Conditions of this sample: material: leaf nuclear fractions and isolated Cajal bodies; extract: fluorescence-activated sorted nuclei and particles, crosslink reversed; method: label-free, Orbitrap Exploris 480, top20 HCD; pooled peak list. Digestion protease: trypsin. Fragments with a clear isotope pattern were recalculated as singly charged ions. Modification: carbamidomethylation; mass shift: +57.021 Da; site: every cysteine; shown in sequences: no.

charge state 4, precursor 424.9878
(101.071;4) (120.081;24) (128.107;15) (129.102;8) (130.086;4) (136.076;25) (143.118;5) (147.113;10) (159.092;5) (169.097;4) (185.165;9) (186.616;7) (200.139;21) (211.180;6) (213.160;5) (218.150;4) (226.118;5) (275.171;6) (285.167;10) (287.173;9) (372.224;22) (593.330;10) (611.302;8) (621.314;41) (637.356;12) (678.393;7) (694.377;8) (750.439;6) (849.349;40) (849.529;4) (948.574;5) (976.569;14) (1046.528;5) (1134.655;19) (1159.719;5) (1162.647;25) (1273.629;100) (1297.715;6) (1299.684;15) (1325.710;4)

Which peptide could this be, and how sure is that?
{"RQIPDRPLWYPGAK": "99%"}

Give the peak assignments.
- b9, 1162.65
- immonium Y, 136.08
- y4, 372.22
- y2-H2O, 200.14
- a9, 1134.66
- y11, 1299.68
- b8, 976.57
- b2, 285.17
- y1, 147.11
- y1-H2O, 129.10
- y4²⁺, 186.62
- a10, 1297.72
- y3, 275.17
- immonium W, 159.09
- a8, 948.57
- int PGA, 226.12
- y1-NH3, 130.09
- y2, 218.15
- immonium Q, 101.07
- b10, 1325.71

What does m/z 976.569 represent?
It is b8 at m/z 976.569: the first 8 residues (RQIPDRPL), charge 1+.